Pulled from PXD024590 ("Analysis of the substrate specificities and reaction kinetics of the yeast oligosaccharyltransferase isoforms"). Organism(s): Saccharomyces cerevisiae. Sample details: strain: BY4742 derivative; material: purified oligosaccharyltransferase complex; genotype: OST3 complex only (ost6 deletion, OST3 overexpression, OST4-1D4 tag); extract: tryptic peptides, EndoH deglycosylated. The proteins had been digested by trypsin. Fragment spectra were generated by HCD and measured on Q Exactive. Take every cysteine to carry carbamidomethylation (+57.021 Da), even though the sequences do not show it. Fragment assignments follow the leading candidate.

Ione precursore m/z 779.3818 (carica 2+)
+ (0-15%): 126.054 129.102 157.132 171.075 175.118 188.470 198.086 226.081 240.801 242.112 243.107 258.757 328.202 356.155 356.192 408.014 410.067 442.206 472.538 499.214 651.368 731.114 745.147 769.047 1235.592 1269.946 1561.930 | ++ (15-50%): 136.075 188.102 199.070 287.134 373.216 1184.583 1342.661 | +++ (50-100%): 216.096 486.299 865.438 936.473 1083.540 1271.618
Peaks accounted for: 175.118 -> y1 +R; 373.216 -> y3 +PT; 486.299 -> y4 +L; 865.438 -> y7 +TYD; 936.473 -> y8 +A; 1083.540 -> y9 +F; 1184.583 -> y10 +T; 1271.618 -> y11 +S; 1342.661 -> y12 +A; 216.096 -> b2 +NT; 287.134 -> b3 +A; 356.192 -> y3-NH3; 198.086 -> b2-H2O; 199.070 -> b2-NH3; 356.155 -> b4-H2O; 188.102 -> a2; 136.075 -> Imm-Y
ID: NTASTFATYDLPTR
Conf.: firm, 99%
Other possibilities: n/a
Calculated monoisotopic mass: 1556.7471 Da
Share of listed intensity explained: 77%
Cleavages seen: 9 of 13
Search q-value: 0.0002
Protein match: Cell wall integrity and stress response component 2 (WSC2, P53832)
Residues: 401-414
Taxon: Saccharomyces cerevisiae
Precursor neutral mass: 1556.749 Da
Stretches of unproven order: N1-T2, T8-D10, P12-T13